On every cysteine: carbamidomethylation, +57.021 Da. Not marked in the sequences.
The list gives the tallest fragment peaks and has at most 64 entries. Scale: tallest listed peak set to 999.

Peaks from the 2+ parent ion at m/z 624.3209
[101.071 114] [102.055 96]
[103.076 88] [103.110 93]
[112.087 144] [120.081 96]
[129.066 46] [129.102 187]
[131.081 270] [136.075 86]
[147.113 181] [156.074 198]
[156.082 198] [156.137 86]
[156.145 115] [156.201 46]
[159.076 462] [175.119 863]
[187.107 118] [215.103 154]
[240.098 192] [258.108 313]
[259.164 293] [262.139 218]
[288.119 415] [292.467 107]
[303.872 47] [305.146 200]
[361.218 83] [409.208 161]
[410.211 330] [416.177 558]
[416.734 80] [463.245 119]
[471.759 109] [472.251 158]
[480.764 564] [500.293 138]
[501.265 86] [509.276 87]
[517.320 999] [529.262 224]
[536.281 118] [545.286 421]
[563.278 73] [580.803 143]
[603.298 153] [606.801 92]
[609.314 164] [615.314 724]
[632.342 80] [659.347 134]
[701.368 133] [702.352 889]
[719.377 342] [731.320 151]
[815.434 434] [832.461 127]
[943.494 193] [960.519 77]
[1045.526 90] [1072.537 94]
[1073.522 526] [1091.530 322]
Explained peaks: imm. Q 101.071; imm. E 102.055; imm. R-NH3 112.087; a2 131.081; b2 159.076; y1 175.119; internal SV 187.107; internal EQ-H2O 240.098; internal EQ 258.108; b3 288.119; b4 416.177; y7++ 416.734; y8-H2O++ 471.759; y8-NH3++ 472.251; y8++ 480.764; y4-NH3 500.293; a5 501.265; y4 517.320; b5 529.262; y9-H2O++ 536.281; y9++ 545.286; y10++ 580.803; p-H2O++ 615.314; y5 632.342; y6-H2O 701.368; y6-NH3 702.352; y6 719.377; b7 731.320; y7-NH3 815.434; y7 832.461; y8-NH3 943.494; y8 960.519; a10 1045.526; y9-NH3 1072.537; b10 1073.522
Putative IDs:
1) SAEQISDSVRR (prob. 99%)
Modifications: none; Calculated mass: 1246.6266 Da; Precursor error: +0.5 ppm; Order not fixed by the main ion series: S8-R10

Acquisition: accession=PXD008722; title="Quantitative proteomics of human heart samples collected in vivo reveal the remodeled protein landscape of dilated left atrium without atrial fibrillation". Species sampled: Homo sapiens. Proteins were proteolysed with trypsin. Mass spectrometer: Q Exactive. Fragmentation method: HCD.